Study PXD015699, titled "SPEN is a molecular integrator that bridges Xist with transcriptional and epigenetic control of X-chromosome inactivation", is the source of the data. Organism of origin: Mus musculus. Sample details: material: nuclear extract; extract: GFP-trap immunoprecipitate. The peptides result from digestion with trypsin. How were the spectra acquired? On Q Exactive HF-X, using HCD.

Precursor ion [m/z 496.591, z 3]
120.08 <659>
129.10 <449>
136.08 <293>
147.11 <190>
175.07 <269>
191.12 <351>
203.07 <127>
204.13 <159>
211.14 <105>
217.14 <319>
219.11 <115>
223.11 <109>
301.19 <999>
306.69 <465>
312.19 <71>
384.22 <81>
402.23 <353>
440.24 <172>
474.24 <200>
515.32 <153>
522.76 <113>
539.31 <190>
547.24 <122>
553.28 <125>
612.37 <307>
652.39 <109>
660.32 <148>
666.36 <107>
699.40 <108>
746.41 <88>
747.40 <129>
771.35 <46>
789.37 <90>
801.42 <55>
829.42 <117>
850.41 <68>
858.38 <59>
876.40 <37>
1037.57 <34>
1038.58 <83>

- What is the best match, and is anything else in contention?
  1) DSSKELESPLTPGK: very strong, 99%

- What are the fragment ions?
  - 129.10: y1-H2O
- 147.11: y1
- 175.07: a2
- 203.07: b2
- 204.13: y2
- 211.14: internal PL
- 301.19: y3
- 306.69: y6++
- 312.19: internal PLT
- 384.22: y4-H2O
- 402.23: y4
- 515.32: y5
- 547.24: b5
- 612.37: y6
- 660.32: b6
- 699.40: y7
- 771.35: b7-H2O
- 858.38: b8-H2O
- 876.40: b8

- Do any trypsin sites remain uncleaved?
  Yes, 1: after K4.

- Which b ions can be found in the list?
  b2, b5, b6 and b8.

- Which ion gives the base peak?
  m/z 301.19 = y3; the last 3 residues (PGK), charge 1+.

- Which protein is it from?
  Zinc finger protein 609 (Znf609, Q8BZ47), residues 735 to 748 (not unique: other genes encoding it, 1).